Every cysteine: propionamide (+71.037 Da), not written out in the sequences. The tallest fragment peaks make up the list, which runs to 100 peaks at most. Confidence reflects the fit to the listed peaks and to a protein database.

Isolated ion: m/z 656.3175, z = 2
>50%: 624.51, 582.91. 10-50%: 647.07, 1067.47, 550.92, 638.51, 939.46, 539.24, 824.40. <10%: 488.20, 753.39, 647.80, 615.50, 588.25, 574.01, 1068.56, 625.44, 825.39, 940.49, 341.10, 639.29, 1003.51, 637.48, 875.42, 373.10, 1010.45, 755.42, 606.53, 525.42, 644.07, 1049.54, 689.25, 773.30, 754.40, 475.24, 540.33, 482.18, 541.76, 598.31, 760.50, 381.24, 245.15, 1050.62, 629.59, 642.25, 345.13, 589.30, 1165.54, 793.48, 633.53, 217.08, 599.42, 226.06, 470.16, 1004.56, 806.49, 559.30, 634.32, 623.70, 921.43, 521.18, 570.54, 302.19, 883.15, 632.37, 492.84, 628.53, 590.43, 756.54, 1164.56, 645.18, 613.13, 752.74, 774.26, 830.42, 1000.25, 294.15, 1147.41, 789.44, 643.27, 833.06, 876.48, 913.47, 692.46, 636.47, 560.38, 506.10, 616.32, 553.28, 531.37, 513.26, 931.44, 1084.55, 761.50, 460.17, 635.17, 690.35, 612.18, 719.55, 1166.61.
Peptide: FPGADATLGTSM(ox)K 0.99
PTMs: oxidation on M12 | Formula: C56H90N14O20S | Theoretical neutral mass: 1310.6177 Da | Bond coverage: 9 of 12 | Neutral mass: 1310.620 Da | Stretches of unproven order: T7-L8, S11-K13
Peak identities: 245.15 [b2], 345.13 [a4], 373.10 [b4], 381.24 [y3], 482.18 [y4], 488.20 [b5], 539.24 [y5], 540.33 [y5 isotope], 582.91 [y12++], 642.25 [b7-H2O], 647.07 [prec-H2O++], 753.39 [y7], 754.40 [y7 isotope], 755.42 [b8-H2O], 756.54 [b8-H2O isotope], 773.30 [b8], 774.26 [b8 isotope], 824.40 [y8], 825.39 [y8 isotope], 939.46 [y9], 940.49 [y9 isotope], 1010.45 [y10], 1049.54 [y11-H2O], 1050.62 [y11-H2O isotope], 1067.47 [y11], 1068.56 [y11 isotope]

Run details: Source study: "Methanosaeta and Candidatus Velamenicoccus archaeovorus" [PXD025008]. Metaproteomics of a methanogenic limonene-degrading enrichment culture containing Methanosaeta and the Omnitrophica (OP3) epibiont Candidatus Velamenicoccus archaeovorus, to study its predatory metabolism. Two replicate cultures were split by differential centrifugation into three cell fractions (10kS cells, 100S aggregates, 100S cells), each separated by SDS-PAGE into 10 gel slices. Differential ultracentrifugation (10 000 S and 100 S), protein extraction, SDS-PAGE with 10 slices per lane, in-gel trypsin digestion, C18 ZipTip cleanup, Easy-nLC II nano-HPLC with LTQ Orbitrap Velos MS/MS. Recorded for this sample: run type: fraction series; organism: Methanosaeta and Candidatus Velamenicoccus archaeovorus (enrichment culture); material: cells; medium: methanogenic medium with limonene as carbon source; extract: 10 000 S pellet (10kS cells); fraction: gel slice 02. For digestion, trypsin was used. Tandem mass spectra were obtained on LTQ Orbitrap Velos by means of CID fragmentation. Expect fragment mass errors of up to 0.5 m/z.